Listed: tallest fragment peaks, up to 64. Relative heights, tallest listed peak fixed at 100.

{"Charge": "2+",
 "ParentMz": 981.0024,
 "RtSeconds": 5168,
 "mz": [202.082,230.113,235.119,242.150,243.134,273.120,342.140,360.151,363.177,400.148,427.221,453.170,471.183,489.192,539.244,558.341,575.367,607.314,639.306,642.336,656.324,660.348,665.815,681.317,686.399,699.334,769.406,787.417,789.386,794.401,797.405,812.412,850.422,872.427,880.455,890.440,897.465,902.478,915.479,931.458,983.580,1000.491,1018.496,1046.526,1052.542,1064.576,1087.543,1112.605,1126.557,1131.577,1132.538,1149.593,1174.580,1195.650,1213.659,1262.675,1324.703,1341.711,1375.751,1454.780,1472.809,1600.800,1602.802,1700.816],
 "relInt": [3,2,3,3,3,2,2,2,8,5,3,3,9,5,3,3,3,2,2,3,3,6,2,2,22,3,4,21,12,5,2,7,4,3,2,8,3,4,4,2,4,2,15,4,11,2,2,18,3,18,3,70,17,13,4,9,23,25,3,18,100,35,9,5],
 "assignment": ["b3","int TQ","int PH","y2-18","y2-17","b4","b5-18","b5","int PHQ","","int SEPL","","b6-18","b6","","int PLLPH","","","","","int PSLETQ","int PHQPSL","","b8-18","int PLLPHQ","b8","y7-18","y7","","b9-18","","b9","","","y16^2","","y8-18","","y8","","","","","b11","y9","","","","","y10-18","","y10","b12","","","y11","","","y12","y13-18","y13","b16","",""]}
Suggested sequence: SGGASEPLLPHQPSLETQL (99%)
Modified residues: none | Chemical formula: C85H137N23O30 | Calculated monoisotopic mass: 1959.9902 Da | Precursor error: +0.0 ppm | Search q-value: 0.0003 | Protein's organism: Mus musculus | Measured neutral mass: 1959.990 Da

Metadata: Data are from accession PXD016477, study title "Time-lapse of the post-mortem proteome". The sample comes from Mus musculus. Recorded for this sample: strain: CBB6F1; material: mandible (dentary); genotype: wild type; treatment: post-mortem at 21 °C; time: 24 h post-mortem. Proteins were proteolysed with trypsin. Source instrument: Q Exactive.